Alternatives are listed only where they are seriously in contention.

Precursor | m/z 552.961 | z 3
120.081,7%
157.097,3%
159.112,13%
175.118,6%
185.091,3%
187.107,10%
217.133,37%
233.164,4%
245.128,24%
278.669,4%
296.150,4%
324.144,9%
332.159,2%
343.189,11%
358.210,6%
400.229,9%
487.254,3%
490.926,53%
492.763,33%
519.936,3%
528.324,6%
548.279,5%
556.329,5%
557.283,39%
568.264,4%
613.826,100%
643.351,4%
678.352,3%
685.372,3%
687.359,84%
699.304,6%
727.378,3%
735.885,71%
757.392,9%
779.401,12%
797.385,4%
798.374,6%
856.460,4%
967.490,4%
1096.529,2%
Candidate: VSPFLEGLEERPQR [0.99]
Modified residues: none; Monoisotopic mass: 1655.8631 Da; Matched intensity: 91%; Backbone bonds with an ion: 10 of 13; From protein: Proteasome subunit alpha type-1 (PSMA1, P25786); Location: 229-242; Taxon: Homo sapiens; Observed mass: 1655.861 Da; Order taken from the database: G7-E9, P12-Q13
Matched peaks: 120.081 [Imm-F] | 157.097 [SP-28 internal] | 159.112 [a2] | 175.118 [y1] | 185.091 [SP internal] | 187.107 [b2] | 217.133 [PF-28 internal] | 245.128 [PF internal] | 278.669 [y4^2+] | 332.159 [SPF internal] | 343.189 [y5^2+] | 358.210 [PFL internal] | 400.229 [y3] | 487.254 [PFLE internal] | 490.926 [y12^3+] | 492.763 [y8^2+] | 519.936 [y13^3+] | 548.279 [y9-18^2+] | 556.329 [y4] | 557.283 [y9^2+] | 613.826 [y10^2+] | 678.352 [y11-18^2+] | 685.372 [y5] | 687.359 [y11^2+] | 727.378 [y12-17^2+] | 735.885 [y12^2+] | 779.401 [y13^2+] | 797.385 [y6-17] | 967.490 [y8-17] | 1096.529 [y9-17]

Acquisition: The sample derives from Homo sapiens. The experiment used HCD for fragmentation.